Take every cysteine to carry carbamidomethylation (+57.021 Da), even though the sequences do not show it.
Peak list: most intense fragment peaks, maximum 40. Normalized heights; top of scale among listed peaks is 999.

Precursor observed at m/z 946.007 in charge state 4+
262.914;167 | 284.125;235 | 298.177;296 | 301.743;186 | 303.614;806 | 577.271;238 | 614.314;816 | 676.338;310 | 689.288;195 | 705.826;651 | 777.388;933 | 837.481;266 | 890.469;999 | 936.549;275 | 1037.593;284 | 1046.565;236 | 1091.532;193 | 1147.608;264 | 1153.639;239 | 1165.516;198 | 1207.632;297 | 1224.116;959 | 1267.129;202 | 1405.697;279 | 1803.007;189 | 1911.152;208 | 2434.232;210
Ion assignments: 284.125 [b3+], 298.177 [internal-VTP], 577.271 [y4+], 676.338 [y5+], 777.388 [y6+], 837.481 [b8+], 890.469 [y7+], 936.549 [b9+], 1037.593 [b10+], 1046.565 [y9+], 1147.608 [y10+], 1267.129 [y23++]
Sequence: DAPIVNKVVTPLSPPTNLHLEANPDTGVLTVSWER at M+1 0.80; DAPIVNKVVTPLSPPTN(+0.98)LHLEANPDTGVLTVSWER 0.05; something else 0.15
A deamidated peptide is hard to tell from a heavier isotope of the unmodified one.
Source protein: Fibronectin (FN1, P02751); Location: 1163-1197; Taxon: Homo sapiens; Observed mass: 3779.999 Da (M+1 peak)

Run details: In terms of species, the sample is from Homo sapiens. Conditions of this sample: strain: primary adipose-derived stem cells; medium: StemPro E8 serum- and albumin-free medium; time: 24 h preconditioning; method: nanoUPLC C18 reversed phase, Q Exactive Plus, positive mode, label-free. The sample was digested using trypsin. Peptide fragmentation: HCD.